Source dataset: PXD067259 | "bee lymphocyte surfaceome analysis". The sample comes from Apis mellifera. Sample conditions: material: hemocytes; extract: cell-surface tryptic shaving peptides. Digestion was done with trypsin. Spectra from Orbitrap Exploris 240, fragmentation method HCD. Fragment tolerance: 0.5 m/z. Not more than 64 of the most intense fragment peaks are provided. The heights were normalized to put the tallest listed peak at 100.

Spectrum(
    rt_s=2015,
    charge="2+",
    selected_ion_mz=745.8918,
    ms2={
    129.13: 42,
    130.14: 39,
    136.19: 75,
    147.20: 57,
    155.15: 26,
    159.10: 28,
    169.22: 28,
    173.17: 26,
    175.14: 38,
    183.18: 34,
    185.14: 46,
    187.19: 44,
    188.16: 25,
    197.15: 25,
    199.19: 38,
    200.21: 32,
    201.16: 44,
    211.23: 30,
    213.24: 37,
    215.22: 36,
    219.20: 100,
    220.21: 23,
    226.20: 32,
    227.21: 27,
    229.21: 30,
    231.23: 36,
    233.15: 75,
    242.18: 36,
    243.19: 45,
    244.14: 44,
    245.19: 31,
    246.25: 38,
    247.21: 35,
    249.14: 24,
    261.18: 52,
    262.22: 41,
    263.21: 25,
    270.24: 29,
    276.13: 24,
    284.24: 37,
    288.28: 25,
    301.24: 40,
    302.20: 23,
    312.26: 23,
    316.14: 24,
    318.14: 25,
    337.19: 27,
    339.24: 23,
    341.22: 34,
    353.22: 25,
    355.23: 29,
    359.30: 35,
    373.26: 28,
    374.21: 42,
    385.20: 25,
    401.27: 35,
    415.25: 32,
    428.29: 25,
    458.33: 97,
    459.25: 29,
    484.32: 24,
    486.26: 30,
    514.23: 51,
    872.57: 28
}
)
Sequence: MEGTTVLGEDVIVK
Match confidence: 99%
Next best: n/a
Elemental formula: C64H111N15O23S | Mass error: -0.5 ppm | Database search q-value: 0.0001 | Organism: Apis mellifera | Neutral mass: 1489.769 Da
Assigned peaks: y1-18 = 129.13; y1 = 147.20; y2-17 = 229.21; a2 = 233.15; b2-18 = 243.19; y2 = 246.25; b2 = 261.18; b3 = 318.14; y3-18 = 341.22; y3 = 359.30; b4-18 = 401.27; y4 = 458.33; y4+i = 459.25; y8 = 872.57